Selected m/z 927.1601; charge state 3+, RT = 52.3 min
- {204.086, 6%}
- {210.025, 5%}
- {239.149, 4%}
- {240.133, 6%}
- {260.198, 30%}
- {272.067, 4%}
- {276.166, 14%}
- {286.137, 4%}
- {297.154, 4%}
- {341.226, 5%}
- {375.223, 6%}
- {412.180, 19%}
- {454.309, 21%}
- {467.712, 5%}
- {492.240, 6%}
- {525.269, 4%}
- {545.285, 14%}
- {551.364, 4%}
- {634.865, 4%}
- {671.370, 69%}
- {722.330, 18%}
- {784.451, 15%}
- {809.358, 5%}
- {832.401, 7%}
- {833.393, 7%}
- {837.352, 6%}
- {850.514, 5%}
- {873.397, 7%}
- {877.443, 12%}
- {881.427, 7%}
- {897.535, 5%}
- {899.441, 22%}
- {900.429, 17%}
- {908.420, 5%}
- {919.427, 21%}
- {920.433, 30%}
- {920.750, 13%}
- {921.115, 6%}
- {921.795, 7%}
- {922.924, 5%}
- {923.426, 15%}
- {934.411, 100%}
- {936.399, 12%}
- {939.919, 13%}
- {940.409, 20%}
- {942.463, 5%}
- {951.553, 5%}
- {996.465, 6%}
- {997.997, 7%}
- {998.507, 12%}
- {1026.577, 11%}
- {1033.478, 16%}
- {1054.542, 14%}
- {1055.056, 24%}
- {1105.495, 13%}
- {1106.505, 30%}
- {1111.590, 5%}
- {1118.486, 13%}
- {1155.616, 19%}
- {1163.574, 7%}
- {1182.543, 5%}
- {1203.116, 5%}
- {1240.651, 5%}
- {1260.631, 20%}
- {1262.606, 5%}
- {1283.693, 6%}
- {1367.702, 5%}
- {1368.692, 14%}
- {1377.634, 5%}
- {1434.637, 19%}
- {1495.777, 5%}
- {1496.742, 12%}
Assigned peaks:
| m/z | ion |
|---|---|
| 671.37 | y6 |
| 260.20 | y2 |
| 1055.06 | b18^2 |
| 454.31 | b4 |
| 1260.63 | b22^2 |
| 1155.62 | y10 |
| 412.18 | int(PAQD) |
| 784.45 | y7 |
| 1496.74 | b13 |
| 998.51 | b17^2 |
| 877.44 | b15^2 |
| 1026.58 | y9 |
| 1163.57 | y20^2 |
| 375.22 | y3 |
| 1283.69 | y11 |
| 951.55 | b9 |
| 341.23 | b3 |
| 1111.59 | b10 |
| 1367.70 | b12 |
| 850.51 | b8 |
| 1203.12 | b21^2 |
| 897.54 | y8 |
| 297.15 | int(PAQ) |
| 551.36 | b5 |
Peptide call: ALRLPPTTTC[Carbamidomethyl]QQQ[Deamidated]KEELLPAQDIK
Chance of being right: 0.50
Lower-ranked matches: ALRLPPTTTC[Carbamidomethyl]QQ[Deamidated]QKEELLPAQDIK (0.30); ALRLPPTTTC[Carbamidomethyl]Q[Deamidated]QQKEELLPAQDIK (0.20)
Too few site-determining ions to place the modification firmly.
From protein: Complement factor B (CFB, P00751)
Position in protein: 606-629

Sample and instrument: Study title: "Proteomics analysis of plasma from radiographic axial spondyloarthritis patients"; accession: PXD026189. The sample under study is from Homo sapiens. The sample: material: depleted plasma; treatment: adalimumab; clinical group: axial spondyloarthritis, non-responder. The peptides come from proteins digested with trypsin. For these measurements the instrument was Q Exactive HF.